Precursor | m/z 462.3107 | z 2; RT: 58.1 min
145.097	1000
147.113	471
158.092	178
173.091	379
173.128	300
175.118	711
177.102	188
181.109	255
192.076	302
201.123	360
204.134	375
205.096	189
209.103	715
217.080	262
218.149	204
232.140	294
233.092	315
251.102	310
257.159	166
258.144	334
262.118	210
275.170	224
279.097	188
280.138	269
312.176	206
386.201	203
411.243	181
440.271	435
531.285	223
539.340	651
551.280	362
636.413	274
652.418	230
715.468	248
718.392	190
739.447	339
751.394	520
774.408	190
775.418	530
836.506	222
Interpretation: RVAPVLIR, 90%
Chemical formula: C42H78N14O9
Precursor mass error: -0.8 ppm
Share of listed intensity explained: 9%
Bond coverage: 2 of 7
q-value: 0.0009
Measured neutral mass: 922.607 Da
Residues the ladder does not order: R1-L6
Annotation: 175.118: y1, 636.413: b6, 158.092: y1-NH3

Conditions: The biological source of the sample is Homo sapiens. Recorded for this sample: material: primary meningeal cells; extract: tryptic digest, total proteome. Peptides were produced with trypsin as the protease. Mass spectrometer: Q Exactive HF.